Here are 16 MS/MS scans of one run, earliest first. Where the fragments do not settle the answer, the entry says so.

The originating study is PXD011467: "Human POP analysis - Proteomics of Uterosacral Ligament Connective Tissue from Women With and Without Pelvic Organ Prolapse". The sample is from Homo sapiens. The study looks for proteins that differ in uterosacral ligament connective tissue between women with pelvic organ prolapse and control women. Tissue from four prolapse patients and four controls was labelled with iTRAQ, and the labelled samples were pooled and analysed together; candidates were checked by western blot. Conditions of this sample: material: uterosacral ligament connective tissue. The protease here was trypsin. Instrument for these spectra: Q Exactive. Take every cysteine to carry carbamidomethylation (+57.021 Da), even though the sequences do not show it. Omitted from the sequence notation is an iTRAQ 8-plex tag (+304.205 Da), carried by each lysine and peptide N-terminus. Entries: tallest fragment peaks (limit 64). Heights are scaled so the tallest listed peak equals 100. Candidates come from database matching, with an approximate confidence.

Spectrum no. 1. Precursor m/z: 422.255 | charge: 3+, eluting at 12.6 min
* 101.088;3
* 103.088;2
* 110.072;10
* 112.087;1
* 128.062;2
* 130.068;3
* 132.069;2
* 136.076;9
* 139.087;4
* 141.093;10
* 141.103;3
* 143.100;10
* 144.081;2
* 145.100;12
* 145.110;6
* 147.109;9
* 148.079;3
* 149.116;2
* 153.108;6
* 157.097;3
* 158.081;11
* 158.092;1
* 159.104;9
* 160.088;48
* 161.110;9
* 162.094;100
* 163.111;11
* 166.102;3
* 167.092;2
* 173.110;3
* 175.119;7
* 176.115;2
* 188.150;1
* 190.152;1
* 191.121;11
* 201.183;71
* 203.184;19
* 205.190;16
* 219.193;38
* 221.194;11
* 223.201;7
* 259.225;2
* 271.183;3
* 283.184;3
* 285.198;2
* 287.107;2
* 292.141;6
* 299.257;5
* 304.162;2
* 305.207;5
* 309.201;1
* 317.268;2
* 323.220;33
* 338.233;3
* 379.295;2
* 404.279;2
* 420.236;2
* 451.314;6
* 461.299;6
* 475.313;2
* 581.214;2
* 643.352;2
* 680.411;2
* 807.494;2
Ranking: unidentified

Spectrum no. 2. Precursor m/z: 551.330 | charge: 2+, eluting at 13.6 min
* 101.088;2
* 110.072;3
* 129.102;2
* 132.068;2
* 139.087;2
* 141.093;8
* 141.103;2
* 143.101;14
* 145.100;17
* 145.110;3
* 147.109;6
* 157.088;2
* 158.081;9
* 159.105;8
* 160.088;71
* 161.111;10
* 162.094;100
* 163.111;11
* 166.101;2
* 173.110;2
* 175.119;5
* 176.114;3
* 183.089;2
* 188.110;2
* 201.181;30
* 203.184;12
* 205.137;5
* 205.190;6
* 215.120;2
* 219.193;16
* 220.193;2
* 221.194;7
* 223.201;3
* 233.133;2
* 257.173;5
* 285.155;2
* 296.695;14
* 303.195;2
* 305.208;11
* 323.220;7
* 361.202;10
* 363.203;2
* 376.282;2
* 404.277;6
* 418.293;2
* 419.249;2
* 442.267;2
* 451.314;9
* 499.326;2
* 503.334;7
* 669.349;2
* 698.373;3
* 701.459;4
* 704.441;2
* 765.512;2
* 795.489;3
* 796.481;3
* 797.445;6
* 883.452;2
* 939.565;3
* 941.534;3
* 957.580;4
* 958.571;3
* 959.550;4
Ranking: not identified

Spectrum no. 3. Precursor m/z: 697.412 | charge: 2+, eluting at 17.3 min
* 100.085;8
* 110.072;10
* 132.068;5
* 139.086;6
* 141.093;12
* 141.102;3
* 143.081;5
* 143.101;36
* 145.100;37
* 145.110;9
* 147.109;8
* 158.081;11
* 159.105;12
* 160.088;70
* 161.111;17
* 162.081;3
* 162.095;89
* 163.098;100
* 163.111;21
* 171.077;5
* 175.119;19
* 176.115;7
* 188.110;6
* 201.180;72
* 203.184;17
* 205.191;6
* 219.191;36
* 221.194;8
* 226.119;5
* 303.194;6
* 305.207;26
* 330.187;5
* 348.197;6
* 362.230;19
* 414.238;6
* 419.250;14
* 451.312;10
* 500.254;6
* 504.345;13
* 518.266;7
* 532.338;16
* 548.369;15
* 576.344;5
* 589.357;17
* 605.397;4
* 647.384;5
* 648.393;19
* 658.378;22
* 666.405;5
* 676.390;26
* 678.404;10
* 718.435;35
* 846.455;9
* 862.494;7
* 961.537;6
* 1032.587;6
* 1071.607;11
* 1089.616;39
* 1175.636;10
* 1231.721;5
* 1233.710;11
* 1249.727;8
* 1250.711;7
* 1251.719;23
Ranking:
- GGLGFRGGRGR [about even, 55%]
- GPVGSSGPK [less likely, 15%]
The fragments do not clearly separate these candidates.
Matched peaks for the leading candidate:
* 100.085;8 unknown
* 110.072;10 unknown
* 132.068;5 unknown
* 139.086;6 unknown
* 141.093;12 unknown
* 141.102;3 unknown
* 143.081;5 unknown
* 143.101;36 unknown
* 145.100;37 unknown
* 145.110;9 unknown
* 147.109;8 unknown
* 158.081;11 unknown
* 159.105;12 unknown
* 160.088;70 unknown
* 161.111;17 unknown
* 162.081;3 unknown
* 162.095;89 unknown
* 163.098;100 unknown
* 163.111;21 unknown
* 171.077;5 unknown
* 175.119;19 y1
* 176.115;7 unknown
* 188.110;6 unknown
* 201.180;72 unknown
* 203.184;17 unknown
* 205.191;6 unknown
* 219.191;36 unknown
* 221.194;8 unknown
* 226.119;5 unknown
* 303.194;6 unknown
* 305.207;26 unknown
* 330.187;5 unknown
* 348.197;6 unknown
* 362.230;19 b1
* 414.238;6 unknown
* 419.250;14 b2
* 451.312;10 unknown
* 500.254;6 unknown
* 504.345;13 a3
* 518.266;7 unknown
* 532.338;16 b3
* 548.369;15 unknown
* 576.344;5 unknown
* 589.357;17 b4
* 605.397;4 unknown
* 647.384;5 unknown
* 648.393;19 unknown
* 658.378;22 y6
* 666.405;5 unknown
* 676.390;26 unknown
* 678.404;10 unknown
* 718.435;35 unknown
* 846.455;9 unknown
* 862.494;7 unknown
* 961.537;6 unknown
* 1032.587;6 y10
* 1071.607;11 unknown
* 1089.616;39 unknown
* 1175.636;10 unknown
* 1231.721;5 unknown
* 1233.710;11 unknown
* 1249.727;8 unknown
* 1250.711;7 unknown
* 1251.719;23 unknown

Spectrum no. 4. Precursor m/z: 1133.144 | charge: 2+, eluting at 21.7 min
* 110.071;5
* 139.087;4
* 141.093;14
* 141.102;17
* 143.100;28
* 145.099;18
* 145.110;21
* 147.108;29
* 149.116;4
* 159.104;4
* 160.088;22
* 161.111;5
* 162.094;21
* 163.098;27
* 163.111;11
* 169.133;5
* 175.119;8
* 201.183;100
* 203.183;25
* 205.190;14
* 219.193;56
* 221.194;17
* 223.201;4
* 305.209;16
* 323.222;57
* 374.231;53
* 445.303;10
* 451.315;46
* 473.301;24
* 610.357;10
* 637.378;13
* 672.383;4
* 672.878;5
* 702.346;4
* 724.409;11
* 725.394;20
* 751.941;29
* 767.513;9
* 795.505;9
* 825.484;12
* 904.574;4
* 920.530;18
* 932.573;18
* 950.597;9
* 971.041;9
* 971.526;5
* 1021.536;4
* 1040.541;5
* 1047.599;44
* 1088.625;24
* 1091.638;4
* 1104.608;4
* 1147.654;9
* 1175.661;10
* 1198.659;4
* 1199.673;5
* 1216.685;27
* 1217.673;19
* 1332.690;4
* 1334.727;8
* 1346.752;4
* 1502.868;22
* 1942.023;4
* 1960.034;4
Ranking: unknown

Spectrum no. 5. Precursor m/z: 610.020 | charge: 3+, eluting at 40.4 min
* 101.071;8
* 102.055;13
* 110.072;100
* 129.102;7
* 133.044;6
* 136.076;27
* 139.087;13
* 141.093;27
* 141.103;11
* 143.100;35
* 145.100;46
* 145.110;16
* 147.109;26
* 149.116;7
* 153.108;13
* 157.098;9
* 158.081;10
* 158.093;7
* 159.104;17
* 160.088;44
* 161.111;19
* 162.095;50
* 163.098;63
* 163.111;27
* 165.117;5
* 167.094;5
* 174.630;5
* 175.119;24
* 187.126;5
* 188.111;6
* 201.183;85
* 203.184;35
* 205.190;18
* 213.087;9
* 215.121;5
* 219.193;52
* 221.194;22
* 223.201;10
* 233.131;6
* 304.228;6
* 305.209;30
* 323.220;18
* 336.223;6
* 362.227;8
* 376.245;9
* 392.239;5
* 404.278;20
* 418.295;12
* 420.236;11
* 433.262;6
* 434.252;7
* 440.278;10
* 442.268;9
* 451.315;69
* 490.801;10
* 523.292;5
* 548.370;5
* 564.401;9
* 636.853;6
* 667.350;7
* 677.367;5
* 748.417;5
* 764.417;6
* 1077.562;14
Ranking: no confident match

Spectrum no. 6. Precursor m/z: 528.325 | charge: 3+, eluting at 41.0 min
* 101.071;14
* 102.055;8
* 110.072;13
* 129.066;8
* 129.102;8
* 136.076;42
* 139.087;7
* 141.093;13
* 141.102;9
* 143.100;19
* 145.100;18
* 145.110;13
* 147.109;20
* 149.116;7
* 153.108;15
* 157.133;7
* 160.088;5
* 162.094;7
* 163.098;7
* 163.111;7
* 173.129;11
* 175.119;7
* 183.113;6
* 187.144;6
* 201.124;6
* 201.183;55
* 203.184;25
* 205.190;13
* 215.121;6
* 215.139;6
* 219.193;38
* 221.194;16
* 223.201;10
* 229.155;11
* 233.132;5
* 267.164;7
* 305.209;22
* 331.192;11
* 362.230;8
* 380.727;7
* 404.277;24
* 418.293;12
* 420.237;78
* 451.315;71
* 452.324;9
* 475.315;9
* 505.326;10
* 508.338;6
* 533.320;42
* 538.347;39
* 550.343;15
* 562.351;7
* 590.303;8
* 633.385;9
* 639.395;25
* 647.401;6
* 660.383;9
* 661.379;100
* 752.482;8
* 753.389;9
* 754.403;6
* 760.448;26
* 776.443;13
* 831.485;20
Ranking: unidentified

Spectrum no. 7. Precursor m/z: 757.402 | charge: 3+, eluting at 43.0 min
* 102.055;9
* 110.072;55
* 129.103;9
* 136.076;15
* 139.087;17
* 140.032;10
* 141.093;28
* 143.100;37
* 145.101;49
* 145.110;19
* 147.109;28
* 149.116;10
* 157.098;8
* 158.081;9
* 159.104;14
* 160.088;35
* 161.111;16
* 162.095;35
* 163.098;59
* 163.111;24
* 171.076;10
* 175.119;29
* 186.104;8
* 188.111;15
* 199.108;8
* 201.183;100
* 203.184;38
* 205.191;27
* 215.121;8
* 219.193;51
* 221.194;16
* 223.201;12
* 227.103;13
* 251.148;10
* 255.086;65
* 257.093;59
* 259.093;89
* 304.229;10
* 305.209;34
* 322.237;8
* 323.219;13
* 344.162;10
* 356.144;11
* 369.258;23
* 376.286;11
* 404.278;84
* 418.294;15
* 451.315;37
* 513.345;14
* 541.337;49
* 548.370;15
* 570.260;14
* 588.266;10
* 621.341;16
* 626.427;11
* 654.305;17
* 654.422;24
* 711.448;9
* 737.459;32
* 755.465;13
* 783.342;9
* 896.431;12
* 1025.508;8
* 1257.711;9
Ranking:
- DENSDYTLFNLIPVGLR [about even, 45%]
Matched peaks:
* 102.055;9 Imm-E
* 110.072;55 unknown
* 129.103;9 unknown
* 136.076;15 Imm-Y
* 139.087;17 unknown
* 140.032;10 unknown
* 141.093;28 unknown
* 143.100;37 unknown
* 145.101;49 unknown
* 145.110;19 unknown
* 147.109;28 unknown
* 149.116;10 unknown
* 157.098;8 unknown
* 158.081;9 unknown
* 159.104;14 unknown
* 160.088;35 unknown
* 161.111;16 unknown
* 162.095;35 unknown
* 163.098;59 unknown
* 163.111;24 unknown
* 171.076;10 unknown
* 175.119;29 y1
* 186.104;8 unknown
* 188.111;15 unknown
* 199.108;8 unknown
* 201.183;100 unknown
* 203.184;38 unknown
* 205.191;27 unknown
* 215.121;8 unknown
* 219.193;51 unknown
* 221.194;16 unknown
* 223.201;12 unknown
* 227.103;13 unknown
* 251.148;10 unknown
* 255.086;65 unknown
* 257.093;59 unknown
* 259.093;89 unknown
* 304.229;10 unknown
* 305.209;34 unknown
* 322.237;8 unknown
* 323.219;13 unknown
* 344.162;10 unknown
* 356.144;11 unknown
* 369.258;23 unknown
* 376.286;11 unknown
* 404.278;84 unknown
* 418.294;15 unknown
* 451.315;37 unknown
* 513.345;14 unknown
* 541.337;49 y5
* 548.370;15 unknown
* 570.260;14 unknown
* 588.266;10 unknown
* 621.341;16 unknown
* 626.427;11 unknown
* 654.305;17 unknown
* 654.422;24 y6
* 711.448;9 unknown
* 737.459;32 unknown
* 755.465;13 unknown
* 783.342;9 unknown
* 896.431;12 unknown
* 1025.508;8 unknown
* 1257.711;9 unknown

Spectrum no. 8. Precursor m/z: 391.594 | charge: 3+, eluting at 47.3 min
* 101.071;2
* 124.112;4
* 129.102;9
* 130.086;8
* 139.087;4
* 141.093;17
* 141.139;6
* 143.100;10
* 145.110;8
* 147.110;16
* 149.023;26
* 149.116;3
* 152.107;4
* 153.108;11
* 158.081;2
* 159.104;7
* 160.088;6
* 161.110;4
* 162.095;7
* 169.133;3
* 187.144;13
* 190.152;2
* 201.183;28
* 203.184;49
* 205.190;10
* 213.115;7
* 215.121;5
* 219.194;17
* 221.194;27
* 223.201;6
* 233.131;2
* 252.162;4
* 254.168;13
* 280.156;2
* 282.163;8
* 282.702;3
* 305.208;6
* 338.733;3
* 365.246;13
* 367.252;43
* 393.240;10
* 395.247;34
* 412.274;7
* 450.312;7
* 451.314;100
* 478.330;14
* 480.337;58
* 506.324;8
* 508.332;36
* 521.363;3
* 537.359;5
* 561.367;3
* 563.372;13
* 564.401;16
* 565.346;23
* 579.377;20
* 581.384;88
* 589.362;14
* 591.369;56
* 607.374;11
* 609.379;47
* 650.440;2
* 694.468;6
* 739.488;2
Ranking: no confident match

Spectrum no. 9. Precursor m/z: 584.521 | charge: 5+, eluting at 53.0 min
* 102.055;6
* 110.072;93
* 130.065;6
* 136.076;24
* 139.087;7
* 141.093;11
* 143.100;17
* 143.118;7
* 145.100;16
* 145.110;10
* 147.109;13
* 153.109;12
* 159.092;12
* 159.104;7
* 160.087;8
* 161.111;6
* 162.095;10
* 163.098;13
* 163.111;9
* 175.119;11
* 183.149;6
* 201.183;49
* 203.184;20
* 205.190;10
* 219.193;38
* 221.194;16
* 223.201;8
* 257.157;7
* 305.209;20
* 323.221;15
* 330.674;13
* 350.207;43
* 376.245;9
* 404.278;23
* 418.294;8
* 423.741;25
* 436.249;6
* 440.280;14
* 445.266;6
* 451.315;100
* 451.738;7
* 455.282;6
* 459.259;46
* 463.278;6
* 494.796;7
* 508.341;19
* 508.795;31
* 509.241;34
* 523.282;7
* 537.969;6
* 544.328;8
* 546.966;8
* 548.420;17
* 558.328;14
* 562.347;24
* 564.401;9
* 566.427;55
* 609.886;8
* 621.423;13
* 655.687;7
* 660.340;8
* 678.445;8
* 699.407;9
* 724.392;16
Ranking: none found

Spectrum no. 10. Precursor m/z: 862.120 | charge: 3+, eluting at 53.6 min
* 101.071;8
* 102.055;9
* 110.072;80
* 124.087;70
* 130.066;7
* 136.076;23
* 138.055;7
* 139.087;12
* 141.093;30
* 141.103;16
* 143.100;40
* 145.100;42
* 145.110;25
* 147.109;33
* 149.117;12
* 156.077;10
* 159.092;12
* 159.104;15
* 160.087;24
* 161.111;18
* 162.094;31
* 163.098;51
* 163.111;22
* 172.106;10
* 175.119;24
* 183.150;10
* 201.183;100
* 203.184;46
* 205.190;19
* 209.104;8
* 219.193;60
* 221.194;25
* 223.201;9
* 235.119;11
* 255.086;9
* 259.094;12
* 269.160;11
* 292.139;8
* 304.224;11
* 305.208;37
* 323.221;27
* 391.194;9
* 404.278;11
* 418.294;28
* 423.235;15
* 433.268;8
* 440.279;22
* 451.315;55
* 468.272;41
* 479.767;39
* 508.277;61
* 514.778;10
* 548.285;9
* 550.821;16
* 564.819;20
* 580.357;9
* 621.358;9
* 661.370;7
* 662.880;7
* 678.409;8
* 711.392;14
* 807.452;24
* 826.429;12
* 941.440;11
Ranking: no confident match

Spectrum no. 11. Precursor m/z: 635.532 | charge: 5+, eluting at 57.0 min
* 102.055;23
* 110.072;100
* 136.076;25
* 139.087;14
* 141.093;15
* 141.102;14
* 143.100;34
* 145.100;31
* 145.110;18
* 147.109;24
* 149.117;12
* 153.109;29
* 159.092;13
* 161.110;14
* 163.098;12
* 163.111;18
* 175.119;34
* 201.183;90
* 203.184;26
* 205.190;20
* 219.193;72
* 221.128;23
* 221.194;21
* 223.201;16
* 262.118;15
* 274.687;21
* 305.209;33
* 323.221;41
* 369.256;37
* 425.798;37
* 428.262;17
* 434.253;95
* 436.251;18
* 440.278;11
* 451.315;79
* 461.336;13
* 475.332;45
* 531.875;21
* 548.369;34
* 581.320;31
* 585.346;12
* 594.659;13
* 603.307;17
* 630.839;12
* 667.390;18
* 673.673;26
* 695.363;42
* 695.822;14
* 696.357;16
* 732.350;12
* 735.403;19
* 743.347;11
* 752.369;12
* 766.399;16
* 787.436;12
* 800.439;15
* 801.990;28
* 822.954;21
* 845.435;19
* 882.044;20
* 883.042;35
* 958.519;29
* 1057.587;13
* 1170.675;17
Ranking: unknown
Several fragments fit a peptide of similar m/z: KLVILEGELER (3+, m/z 636.39): 175.119 (y1) | 603.307 (y5) | 732.350 (y6) | 845.435 (y7) | 958.519 (y8) | 1057.587 (y9) | 1170.675 (y10)

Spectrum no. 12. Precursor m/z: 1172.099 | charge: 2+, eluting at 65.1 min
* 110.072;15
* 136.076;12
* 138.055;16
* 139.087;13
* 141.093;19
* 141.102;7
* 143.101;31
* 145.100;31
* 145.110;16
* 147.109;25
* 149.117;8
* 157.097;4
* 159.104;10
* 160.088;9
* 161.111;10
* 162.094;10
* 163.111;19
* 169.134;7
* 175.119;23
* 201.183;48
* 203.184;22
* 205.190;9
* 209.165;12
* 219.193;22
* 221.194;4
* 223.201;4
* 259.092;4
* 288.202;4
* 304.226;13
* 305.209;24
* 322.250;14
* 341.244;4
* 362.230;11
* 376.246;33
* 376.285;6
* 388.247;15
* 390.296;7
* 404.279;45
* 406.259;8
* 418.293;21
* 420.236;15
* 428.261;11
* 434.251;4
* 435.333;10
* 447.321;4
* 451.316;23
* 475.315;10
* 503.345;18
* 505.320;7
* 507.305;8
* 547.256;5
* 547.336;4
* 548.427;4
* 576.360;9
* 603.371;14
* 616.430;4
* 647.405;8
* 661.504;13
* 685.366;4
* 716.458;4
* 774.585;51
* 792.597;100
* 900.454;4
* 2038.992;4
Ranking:
- AVQLYQQTANVFENEER [less likely, 35%]
Matched peaks:
* 110.072;15 unknown
* 136.076;12 Imm-Y
* 138.055;16 unknown
* 139.087;13 unknown
* 141.093;19 unknown
* 141.102;7 unknown
* 143.101;31 unknown
* 145.100;31 unknown
* 145.110;16 unknown
* 147.109;25 unknown
* 149.117;8 unknown
* 157.097;4 unknown
* 159.104;10 unknown
* 160.088;9 unknown
* 161.111;10 unknown
* 162.094;10 unknown
* 163.111;19 unknown
* 169.134;7 unknown
* 175.119;23 y1
* 201.183;48 unknown
* 203.184;22 unknown
* 205.190;9 unknown
* 209.165;12 unknown
* 219.193;22 unknown
* 221.194;4 unknown
* 223.201;4 unknown
* 259.092;4 unknown
* 288.202;4 unknown
* 304.226;13 unknown
* 305.209;24 intact tag
* 322.250;14 unknown
* 341.244;4 unknown
* 362.230;11 unknown
* 376.246;33 b1
* 376.285;6 unknown
* 388.247;15 unknown
* 390.296;7 unknown
* 404.279;45 unknown
* 406.259;8 unknown
* 418.293;21 unknown
* 420.236;15 unknown
* 428.261;11 unknown
* 434.251;4 unknown
* 435.333;10 unknown
* 447.321;4 a2
* 451.316;23 unknown
* 475.315;10 b2
* 503.345;18 unknown
* 505.320;7 unknown
* 507.305;8 unknown
* 547.256;5 y4
* 547.336;4 unknown
* 548.427;4 unknown
* 576.360;9 unknown
* 603.371;14 b3
* 616.430;4 unknown
* 647.405;8 unknown
* 661.504;13 unknown
* 685.366;4 unknown
* 716.458;4 b4
* 774.585;51 unknown
* 792.597;100 unknown
* 900.454;4 unknown
* 2038.992;4 unknown

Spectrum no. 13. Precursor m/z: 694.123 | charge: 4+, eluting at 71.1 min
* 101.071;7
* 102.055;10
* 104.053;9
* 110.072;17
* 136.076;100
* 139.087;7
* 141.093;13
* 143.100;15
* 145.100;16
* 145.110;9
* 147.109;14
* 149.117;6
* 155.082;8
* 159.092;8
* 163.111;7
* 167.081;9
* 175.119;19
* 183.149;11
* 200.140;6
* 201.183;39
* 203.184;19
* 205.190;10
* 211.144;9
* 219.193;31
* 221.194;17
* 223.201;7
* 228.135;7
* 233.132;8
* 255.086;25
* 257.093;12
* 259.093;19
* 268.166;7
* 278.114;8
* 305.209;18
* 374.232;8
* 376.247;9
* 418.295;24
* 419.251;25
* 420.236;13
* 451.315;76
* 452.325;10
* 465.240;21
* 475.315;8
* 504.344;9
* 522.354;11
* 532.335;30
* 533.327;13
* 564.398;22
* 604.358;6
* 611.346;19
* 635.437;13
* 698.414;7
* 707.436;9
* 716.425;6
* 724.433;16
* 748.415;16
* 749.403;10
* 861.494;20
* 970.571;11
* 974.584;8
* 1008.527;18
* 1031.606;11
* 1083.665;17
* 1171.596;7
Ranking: no reliable match
Several fragments fit a peptide of similar m/z: DIASGLIGPLIICK (3+, m/z 693.42): 451.315 (y1) | 533.327 (b2) | 604.358 (b3) | 611.346 (y2) | 724.433 (y3) | 748.415 (b5) | 861.494 (b6) | 974.584 (b7) | 1031.606 (b8)

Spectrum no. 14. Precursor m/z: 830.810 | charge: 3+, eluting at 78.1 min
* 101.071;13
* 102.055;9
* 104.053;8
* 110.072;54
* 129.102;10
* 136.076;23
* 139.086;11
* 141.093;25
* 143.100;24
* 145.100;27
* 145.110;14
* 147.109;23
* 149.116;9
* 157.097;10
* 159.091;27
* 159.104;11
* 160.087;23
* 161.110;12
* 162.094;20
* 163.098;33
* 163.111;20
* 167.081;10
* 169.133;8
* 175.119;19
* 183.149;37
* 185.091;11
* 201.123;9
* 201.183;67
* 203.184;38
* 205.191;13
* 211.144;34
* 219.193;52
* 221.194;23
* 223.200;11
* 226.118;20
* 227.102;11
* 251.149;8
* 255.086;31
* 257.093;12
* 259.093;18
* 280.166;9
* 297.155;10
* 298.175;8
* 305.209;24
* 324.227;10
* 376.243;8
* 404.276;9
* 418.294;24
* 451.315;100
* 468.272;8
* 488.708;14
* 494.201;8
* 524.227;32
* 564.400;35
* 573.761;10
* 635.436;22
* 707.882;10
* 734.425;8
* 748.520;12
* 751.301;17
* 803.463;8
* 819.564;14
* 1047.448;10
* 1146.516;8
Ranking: no reliable match

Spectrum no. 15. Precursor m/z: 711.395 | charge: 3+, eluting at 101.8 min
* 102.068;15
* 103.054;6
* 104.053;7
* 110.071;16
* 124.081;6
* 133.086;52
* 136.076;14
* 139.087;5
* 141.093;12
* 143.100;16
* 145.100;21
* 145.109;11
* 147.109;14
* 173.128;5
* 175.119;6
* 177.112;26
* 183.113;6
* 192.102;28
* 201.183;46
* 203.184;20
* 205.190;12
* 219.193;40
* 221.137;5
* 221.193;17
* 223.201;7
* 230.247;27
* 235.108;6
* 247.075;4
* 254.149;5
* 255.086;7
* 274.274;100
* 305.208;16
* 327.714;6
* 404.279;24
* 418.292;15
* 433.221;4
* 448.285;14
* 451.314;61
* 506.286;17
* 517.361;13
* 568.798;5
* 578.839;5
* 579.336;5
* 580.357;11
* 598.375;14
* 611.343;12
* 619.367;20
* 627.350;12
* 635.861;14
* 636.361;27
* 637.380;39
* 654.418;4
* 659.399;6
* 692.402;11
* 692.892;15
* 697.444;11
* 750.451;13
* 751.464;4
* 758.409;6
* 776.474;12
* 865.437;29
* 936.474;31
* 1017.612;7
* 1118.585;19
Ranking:
- SNLMDAISFVLGEK [highly likely, 90%]
Elemental formula: C81[13C]14H158N22[15N]2O28S | Intensity explained: 22% | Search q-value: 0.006 | Organism: Homo sapiens
Matched peaks:
* 102.068;15 unknown
* 103.054;6 unknown
* 104.053;7 Imm-M
* 110.071;16 unknown
* 124.081;6 unknown
* 133.086;52 unknown
* 136.076;14 unknown
* 139.087;5 unknown
* 141.093;12 unknown
* 143.100;16 unknown
* 145.100;21 unknown
* 145.109;11 unknown
* 147.109;14 unknown
* 173.128;5 unknown
* 175.119;6 unknown
* 177.112;26 unknown
* 183.113;6 unknown
* 192.102;28 unknown
* 201.183;46 unknown
* 203.184;20 unknown
* 205.190;12 unknown
* 219.193;40 unknown
* 221.137;5 unknown
* 221.193;17 unknown
* 223.201;7 unknown
* 230.247;27 unknown
* 235.108;6 unknown
* 247.075;4 unknown
* 254.149;5 unknown
* 255.086;7 unknown
* 274.274;100 unknown
* 305.208;16 unknown
* 327.714;6 unknown
* 404.279;24 unknown
* 418.292;15 unknown
* 433.221;4 unknown
* 448.285;14 unknown
* 451.314;61 y1
* 506.286;17 b2
* 517.361;13 unknown
* 568.798;5 unknown
* 578.839;5 unknown
* 579.336;5 unknown
* 580.357;11 y2
* 598.375;14 unknown
* 611.343;12 unknown
* 619.367;20 b3
* 627.350;12 unknown
* 635.861;14 unknown
* 636.361;27 unknown
* 637.380;39 y3
* 654.418;4 unknown
* 659.399;6 unknown
* 692.402;11 unknown
* 692.892;15 unknown
* 697.444;11 unknown
* 750.451;13 unknown
* 751.464;4 unknown
* 758.409;6 unknown
* 776.474;12 unknown
* 865.437;29 b5
* 936.474;31 b6
* 1017.612;7 unknown
* 1118.585;19 b8-H2O

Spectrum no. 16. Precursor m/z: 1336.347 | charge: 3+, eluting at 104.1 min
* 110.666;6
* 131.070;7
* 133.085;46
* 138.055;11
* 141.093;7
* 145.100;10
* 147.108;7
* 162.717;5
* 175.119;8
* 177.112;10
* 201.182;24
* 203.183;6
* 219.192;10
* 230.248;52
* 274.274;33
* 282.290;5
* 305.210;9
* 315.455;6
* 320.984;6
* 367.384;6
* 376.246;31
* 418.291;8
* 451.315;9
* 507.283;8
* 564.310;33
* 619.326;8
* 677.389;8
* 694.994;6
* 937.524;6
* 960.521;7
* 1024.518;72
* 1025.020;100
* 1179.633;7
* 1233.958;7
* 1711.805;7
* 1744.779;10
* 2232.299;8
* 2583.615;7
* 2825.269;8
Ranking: no reliable match